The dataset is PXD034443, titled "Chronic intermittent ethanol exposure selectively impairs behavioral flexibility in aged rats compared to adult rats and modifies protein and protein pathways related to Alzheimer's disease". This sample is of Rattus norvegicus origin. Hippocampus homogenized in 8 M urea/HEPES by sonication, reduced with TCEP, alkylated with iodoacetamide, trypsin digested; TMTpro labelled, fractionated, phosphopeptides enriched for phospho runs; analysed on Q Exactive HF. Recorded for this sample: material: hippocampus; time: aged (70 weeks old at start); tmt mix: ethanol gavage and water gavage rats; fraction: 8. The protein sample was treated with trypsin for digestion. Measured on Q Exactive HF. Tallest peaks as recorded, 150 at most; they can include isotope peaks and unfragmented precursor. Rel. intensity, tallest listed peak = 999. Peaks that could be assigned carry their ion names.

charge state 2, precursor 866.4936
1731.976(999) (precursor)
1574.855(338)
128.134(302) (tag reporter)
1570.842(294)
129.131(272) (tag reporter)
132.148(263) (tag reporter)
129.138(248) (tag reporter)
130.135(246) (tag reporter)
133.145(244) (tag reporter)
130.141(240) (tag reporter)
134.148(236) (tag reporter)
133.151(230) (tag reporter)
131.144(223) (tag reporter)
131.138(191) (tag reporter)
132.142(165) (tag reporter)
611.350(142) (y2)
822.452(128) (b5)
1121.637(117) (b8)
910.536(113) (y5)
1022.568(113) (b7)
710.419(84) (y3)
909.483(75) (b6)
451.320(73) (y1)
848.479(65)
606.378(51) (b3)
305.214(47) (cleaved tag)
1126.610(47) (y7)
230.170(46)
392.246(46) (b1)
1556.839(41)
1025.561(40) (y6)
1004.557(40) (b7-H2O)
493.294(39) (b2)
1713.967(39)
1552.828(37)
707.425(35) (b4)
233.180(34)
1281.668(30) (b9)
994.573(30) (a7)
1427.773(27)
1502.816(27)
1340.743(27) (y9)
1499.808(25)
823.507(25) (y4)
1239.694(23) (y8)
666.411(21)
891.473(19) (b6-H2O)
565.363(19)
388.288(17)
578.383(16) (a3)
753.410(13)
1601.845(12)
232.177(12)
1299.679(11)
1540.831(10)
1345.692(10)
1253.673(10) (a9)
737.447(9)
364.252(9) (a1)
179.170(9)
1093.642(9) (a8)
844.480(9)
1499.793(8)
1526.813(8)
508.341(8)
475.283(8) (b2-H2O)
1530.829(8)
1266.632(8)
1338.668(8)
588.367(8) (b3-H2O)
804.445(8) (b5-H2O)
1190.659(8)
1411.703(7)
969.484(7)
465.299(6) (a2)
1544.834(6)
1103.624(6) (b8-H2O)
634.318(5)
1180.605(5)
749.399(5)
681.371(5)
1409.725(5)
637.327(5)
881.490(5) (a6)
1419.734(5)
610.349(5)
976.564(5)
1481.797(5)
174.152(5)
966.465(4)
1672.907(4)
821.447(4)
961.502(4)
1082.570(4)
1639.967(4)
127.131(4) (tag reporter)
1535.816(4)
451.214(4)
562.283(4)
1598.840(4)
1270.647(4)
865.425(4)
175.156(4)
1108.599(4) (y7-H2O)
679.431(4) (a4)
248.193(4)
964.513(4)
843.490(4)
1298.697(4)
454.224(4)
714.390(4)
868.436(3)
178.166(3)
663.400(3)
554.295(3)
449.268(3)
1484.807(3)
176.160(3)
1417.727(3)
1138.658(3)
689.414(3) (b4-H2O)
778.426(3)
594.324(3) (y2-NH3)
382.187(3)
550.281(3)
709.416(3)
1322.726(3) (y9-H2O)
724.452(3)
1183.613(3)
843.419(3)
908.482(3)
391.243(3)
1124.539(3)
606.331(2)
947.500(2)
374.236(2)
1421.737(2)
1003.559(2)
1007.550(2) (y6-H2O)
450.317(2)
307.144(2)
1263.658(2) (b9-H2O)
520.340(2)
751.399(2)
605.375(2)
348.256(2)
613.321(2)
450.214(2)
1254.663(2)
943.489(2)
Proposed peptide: [+304.2071]-STLTDSLVC[+57.0215]K[+304.2071]
Reliability: confident
PTMs: a TMTpro tag on the N-terminus, carbamidomethylation on C9 and a TMTpro tag on K10; Monoisotopic mass: 1730.9734 Da; Precursor error: -0.4 ppm; Backbone bonds with an ion: 9 of 9; Observed mass: 1730.973 Da; Residues the ladder does not order: none